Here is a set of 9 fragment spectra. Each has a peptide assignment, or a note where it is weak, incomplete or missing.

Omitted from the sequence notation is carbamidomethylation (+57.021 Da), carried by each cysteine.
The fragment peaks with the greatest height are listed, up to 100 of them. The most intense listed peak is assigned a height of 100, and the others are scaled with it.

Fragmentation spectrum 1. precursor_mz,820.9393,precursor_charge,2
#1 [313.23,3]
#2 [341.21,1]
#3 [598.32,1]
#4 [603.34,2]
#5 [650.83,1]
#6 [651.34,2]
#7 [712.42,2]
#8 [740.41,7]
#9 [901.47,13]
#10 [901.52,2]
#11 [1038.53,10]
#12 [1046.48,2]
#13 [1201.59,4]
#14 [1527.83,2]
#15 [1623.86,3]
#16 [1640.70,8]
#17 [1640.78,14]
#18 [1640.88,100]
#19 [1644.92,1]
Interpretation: IAGVVYHPSSNELVR
ID confidence: fairly high
Mods: none
Formula: C73H117N21O22
Bond coverage: 4 of 14
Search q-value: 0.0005
Peaks accounted for:
341.21 → b4
603.34 → b6
650.83 → y11++
651.34 → y11++ isotope
740.41 → b7
901.47 → y8
1038.53 → y9
1201.59 → y10

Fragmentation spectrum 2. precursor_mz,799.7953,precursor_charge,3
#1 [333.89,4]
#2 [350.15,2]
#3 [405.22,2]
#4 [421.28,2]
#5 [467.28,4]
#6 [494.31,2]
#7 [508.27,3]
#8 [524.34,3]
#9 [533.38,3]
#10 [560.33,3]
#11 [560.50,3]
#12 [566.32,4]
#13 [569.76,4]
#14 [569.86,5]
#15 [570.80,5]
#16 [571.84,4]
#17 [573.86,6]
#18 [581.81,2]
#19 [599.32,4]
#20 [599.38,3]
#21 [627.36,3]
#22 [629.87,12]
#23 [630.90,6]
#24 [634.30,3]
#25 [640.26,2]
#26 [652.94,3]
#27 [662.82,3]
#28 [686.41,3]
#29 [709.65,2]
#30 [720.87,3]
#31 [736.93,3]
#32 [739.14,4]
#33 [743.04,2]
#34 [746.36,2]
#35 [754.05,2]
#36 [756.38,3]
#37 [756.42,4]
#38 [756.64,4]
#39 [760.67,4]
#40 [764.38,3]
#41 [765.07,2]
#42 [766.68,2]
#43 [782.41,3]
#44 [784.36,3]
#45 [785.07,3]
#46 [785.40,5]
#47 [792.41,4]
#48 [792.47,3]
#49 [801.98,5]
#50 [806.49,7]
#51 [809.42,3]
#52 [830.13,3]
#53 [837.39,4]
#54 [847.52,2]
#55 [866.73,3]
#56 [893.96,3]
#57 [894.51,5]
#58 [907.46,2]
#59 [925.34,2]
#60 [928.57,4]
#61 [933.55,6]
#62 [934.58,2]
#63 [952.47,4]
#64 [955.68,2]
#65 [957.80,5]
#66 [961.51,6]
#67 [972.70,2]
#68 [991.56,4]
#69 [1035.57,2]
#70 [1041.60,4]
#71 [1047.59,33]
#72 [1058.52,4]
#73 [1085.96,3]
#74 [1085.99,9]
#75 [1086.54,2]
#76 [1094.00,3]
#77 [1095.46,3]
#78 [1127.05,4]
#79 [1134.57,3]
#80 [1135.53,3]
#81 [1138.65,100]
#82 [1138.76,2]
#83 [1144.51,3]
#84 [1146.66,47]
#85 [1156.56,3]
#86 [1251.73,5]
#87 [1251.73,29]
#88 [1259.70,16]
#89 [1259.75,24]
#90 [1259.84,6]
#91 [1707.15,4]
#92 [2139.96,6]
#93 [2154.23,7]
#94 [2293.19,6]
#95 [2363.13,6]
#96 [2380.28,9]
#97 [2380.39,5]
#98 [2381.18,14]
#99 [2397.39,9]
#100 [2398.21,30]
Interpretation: LLGHVTIAQGGVLPNIQSELLPK
ID confidence: fairly high
Mods: none
Formula: C109H185N29O31
Bond coverage: 9 of 22
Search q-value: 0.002
Peaks accounted for:
467.28 → b9++
599.38 → y5
686.41 → y6
792.47 → b16++
933.55 → b9
1041.60 → y9
1047.59 → b11
1138.65 → y10
1146.66 → b12
1251.73 → y11
1259.75 → b13
2154.23 → b21
2397.39 → parent

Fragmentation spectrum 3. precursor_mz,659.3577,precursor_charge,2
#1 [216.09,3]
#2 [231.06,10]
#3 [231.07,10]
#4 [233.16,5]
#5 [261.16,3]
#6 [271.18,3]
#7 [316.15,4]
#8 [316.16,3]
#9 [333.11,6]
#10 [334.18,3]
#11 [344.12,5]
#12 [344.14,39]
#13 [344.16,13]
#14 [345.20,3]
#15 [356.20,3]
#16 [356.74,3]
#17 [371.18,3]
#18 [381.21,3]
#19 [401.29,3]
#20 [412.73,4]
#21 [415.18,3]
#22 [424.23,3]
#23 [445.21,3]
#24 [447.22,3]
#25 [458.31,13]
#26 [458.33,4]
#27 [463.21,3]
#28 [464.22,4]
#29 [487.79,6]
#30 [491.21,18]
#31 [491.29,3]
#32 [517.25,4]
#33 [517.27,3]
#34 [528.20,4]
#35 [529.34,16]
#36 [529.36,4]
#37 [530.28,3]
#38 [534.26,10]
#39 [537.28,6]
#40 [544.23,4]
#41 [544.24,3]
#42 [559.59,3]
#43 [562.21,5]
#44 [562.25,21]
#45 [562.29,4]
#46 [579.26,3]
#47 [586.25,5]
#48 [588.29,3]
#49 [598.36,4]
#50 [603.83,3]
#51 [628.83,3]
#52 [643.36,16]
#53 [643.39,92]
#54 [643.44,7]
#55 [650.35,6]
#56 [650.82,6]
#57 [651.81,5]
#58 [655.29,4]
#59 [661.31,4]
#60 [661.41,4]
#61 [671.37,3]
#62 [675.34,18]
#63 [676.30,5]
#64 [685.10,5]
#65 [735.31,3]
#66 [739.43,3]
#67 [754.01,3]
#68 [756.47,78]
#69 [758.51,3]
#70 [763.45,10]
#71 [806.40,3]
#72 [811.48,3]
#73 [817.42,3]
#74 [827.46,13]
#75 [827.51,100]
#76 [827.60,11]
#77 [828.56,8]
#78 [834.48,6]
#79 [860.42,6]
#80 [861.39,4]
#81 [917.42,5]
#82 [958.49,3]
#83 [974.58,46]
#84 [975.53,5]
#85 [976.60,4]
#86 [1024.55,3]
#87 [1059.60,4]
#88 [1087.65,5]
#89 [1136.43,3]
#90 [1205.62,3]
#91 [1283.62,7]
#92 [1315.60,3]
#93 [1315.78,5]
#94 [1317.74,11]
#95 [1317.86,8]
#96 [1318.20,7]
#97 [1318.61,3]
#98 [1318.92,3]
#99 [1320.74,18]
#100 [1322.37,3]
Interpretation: DDLFAINAGIIR
ID confidence: high
Mods: none
Formula: C59H96N16O18
Bond coverage: 8 of 11
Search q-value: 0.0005
Peaks accounted for:
231.06 → b2
261.16 → LF internal
316.15 → a3
344.14 → b3
401.29 → y3
447.22 → DLFA internal
458.31 → y4
487.79 → y9++
491.21 → b4
529.34 → y5
534.26 → a5
544.24 → b5-H2O
562.25 → b5
643.39 → y6
650.35 → parent-H2O++
675.34 → b6
756.47 → y7
827.51 → y8
860.42 → b8
917.42 → b9
974.58 → y9
1087.65 → y10

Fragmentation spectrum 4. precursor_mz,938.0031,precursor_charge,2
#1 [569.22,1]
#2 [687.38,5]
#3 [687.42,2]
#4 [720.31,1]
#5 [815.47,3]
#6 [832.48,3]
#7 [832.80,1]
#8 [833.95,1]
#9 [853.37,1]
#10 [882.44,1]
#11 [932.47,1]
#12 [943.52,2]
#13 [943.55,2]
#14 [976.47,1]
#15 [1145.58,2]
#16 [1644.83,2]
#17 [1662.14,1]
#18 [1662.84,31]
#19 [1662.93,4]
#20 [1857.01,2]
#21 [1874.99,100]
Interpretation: IVPTTAFSDQKPGTSGLR
ID confidence: fairly high
Mods: none
Formula: C82H135N23O27
Bond coverage: 5 of 17
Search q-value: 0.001
Peaks accounted for:
687.38 → y7
815.47 → y8
932.47 → b9
943.52 → y9
1145.58 → y11
1644.83 → y16-H2O
1662.84 → y16
1874.99 → parent

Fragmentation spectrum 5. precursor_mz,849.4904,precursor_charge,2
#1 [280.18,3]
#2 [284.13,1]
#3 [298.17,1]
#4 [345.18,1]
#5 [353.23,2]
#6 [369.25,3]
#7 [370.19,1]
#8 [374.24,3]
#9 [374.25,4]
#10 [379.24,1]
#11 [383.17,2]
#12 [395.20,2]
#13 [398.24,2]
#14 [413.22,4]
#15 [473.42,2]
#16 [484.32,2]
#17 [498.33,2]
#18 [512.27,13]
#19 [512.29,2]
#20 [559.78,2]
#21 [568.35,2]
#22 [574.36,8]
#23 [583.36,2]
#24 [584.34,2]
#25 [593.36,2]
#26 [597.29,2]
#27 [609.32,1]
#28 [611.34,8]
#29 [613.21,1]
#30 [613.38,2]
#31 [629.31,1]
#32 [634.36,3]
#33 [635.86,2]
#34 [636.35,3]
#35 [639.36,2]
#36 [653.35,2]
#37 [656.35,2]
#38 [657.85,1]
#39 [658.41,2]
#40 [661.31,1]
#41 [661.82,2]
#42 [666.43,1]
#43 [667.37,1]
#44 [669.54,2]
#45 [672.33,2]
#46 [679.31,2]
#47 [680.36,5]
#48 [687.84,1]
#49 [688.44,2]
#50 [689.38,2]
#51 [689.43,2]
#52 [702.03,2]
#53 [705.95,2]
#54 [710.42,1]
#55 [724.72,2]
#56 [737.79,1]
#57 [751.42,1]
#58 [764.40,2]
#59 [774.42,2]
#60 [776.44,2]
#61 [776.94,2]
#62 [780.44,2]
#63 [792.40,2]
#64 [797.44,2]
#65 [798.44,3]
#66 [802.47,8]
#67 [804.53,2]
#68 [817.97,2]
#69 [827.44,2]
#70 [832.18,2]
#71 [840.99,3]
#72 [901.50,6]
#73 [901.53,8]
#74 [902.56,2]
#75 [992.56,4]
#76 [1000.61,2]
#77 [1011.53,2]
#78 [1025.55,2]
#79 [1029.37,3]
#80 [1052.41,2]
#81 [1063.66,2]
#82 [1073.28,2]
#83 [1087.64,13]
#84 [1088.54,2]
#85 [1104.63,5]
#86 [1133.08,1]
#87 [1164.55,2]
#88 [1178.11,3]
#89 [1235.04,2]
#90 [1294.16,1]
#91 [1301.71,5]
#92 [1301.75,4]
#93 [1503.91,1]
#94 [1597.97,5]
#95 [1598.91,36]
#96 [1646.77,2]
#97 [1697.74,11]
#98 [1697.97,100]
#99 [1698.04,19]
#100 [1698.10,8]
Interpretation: VPTVDVSVVDLTVNLK
ID confidence: high
Mods: none
Formula: C76H132N18O25
Bond coverage: 11 of 15
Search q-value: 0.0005
Peaks accounted for:
374.24 → y3
379.24 → b4-H2O
512.27 → b5
574.36 → y5
611.34 → b6
680.36 → b7-H2O
751.42 → y14++
797.44 → b8
802.47 → y7
840.99 → parent-NH3++
901.53 → y8
1000.61 → y9
1011.53 → b10
1087.64 → y10
1301.75 → y12
1598.91 → y15
1697.97 → parent

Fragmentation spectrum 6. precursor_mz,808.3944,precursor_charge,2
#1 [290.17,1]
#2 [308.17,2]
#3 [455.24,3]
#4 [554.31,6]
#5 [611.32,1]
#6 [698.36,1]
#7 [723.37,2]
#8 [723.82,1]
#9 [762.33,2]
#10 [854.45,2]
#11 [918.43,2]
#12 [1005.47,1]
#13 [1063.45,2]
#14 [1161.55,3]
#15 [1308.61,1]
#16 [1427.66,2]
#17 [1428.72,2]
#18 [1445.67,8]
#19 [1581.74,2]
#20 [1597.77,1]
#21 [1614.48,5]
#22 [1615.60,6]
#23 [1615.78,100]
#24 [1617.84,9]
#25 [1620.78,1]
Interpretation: GIHFVGSGVSGGEEGAR
ID confidence: fairly high
Mods: none
Formula: C68H106N22O24
Bond coverage: 7 of 16
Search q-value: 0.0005
Peaks accounted for:
290.17 → b3-H2O
308.17 → b3
455.24 → b4
554.31 → b5
611.32 → b6
698.36 → b7
762.33 → y8
854.45 → b9
918.43 → y10
1005.47 → y11
1161.55 → y13
1308.61 → y14
1427.66 → y15-H2O
1445.67 → y15
1615.78 → parent

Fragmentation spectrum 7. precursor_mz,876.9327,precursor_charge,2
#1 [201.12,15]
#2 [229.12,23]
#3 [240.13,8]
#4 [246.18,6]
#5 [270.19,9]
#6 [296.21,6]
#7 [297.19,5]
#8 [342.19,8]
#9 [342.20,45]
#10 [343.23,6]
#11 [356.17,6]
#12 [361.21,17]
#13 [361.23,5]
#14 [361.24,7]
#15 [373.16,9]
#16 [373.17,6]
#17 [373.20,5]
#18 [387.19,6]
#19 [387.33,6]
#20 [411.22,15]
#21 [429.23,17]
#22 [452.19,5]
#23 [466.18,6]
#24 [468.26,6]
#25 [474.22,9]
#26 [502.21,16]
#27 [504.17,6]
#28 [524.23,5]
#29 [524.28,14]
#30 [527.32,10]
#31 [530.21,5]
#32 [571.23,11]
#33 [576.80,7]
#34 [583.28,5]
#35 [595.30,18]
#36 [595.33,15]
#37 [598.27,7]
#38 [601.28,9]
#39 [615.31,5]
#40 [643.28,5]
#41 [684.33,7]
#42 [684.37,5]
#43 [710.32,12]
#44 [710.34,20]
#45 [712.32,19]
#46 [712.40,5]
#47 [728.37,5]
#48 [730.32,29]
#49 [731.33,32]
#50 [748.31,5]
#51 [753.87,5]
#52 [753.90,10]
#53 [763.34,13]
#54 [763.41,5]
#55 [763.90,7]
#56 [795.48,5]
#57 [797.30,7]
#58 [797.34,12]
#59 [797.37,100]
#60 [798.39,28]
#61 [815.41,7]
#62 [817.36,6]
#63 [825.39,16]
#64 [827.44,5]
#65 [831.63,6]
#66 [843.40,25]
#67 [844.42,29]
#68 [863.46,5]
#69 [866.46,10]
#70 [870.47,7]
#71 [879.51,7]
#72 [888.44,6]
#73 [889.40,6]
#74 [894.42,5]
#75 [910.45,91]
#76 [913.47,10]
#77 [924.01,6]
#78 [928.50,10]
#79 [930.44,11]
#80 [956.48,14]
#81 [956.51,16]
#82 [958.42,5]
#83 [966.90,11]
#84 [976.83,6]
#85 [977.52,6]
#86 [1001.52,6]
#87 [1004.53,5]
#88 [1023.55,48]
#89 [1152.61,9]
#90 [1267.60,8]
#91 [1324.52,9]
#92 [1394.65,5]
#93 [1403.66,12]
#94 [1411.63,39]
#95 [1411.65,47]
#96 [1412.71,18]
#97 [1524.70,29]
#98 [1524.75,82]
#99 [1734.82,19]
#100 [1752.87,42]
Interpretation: DIISGDELLSDAYDVK
ID confidence: high
Mods: none
Formula: C76H121N17O30
Bond coverage: 13 of 15
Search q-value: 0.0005
Peaks accounted for:
201.12 → a2
229.12 → b2
246.18 → y2
342.20 → b3
361.21 → y3
373.17 → ISGD internal
411.22 → b4-H2O
429.23 → b4
524.28 → y4
576.80 → y10++
583.28 → b6-H2O
595.30 → y5
601.28 → b6
710.34 → y6
712.32 → b7-H2O
730.32 → b7
753.87 → y14-H2O++
797.37 → y7
815.41 → a8
825.39 → b8-H2O
843.40 → b8
910.45 → y8
928.50 → a9
956.48 → b9
1023.55 → y9
1267.60 → y11
1394.65 → y13-NH3
1411.65 → y13
1524.75 → y14

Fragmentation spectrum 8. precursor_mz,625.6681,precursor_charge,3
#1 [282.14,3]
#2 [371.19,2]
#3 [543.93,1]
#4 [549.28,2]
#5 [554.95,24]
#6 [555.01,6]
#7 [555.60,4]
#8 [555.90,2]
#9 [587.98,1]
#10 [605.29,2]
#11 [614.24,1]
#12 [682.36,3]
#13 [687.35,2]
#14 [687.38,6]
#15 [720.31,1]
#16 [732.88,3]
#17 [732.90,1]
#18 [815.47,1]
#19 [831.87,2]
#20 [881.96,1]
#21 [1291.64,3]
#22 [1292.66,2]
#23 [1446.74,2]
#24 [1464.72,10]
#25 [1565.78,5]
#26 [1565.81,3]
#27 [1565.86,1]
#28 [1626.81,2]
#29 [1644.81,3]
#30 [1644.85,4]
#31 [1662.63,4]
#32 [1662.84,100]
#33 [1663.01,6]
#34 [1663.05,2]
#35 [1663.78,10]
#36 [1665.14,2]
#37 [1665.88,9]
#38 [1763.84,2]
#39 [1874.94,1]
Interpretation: IVPTTAFSDQKPGTSGLR
ID confidence: fairly high
Mods: none
Formula: C82H135N23O27
Bond coverage: 8 of 17
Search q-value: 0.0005
Peaks accounted for:
371.19 → PTTA internal
554.95 → y16+++
587.98 → y17+++
605.29 → PTTAFS internal
682.36 → y13++
687.38 → y7
732.88 → y14++
815.47 → y8
1292.66 → y12
1446.74 → y14-H2O
1464.72 → y14
1565.78 → y15
1644.85 → y16-H2O
1662.84 → y16

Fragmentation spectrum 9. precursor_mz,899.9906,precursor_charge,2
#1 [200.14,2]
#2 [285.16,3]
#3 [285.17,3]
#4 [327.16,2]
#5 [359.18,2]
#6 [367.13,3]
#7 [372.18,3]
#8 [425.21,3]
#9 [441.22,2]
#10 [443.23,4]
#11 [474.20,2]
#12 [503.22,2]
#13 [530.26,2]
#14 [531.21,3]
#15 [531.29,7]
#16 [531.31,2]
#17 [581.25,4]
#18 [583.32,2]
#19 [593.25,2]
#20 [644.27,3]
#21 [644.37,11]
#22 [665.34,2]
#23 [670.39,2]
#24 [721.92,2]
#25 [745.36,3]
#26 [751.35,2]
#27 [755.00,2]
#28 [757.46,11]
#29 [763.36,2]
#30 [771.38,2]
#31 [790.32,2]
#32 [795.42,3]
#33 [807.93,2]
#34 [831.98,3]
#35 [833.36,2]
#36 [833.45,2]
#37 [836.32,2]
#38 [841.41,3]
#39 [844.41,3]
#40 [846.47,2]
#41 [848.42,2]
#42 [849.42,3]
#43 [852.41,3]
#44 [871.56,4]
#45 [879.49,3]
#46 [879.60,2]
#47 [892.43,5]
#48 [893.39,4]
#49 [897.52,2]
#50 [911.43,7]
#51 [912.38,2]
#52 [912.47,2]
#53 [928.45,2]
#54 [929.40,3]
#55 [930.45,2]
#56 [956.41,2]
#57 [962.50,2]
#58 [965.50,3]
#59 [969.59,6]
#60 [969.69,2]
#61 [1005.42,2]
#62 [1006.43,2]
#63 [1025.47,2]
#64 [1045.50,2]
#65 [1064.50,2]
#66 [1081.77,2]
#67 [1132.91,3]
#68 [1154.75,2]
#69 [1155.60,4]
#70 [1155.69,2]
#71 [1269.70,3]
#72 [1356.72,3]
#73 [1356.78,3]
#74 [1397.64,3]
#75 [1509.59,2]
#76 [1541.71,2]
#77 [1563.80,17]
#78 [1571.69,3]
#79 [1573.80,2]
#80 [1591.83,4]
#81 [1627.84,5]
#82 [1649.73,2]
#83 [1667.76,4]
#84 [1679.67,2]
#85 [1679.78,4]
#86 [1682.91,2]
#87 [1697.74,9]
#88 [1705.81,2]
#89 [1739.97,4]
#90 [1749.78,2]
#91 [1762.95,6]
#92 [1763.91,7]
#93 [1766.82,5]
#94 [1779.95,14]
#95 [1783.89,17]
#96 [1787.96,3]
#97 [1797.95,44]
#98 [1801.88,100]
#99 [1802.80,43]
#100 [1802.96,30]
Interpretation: AVNSASNGEVILLENLR
ID confidence: low
Peaks accounted for:
372.18 → b4
425.21 → b5-H2O
443.23 → b5
530.26 → b6
531.29 → y4
644.37 → y5
757.46 → y6
911.43 → b10-H2O
1025.47 → b11-NH3
1155.60 → b12
1155.69 → y10
1269.70 → y11

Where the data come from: Cleavage enzyme: trypsin. The mass spectrometer used was autoflex, with CID as the fragmentation method.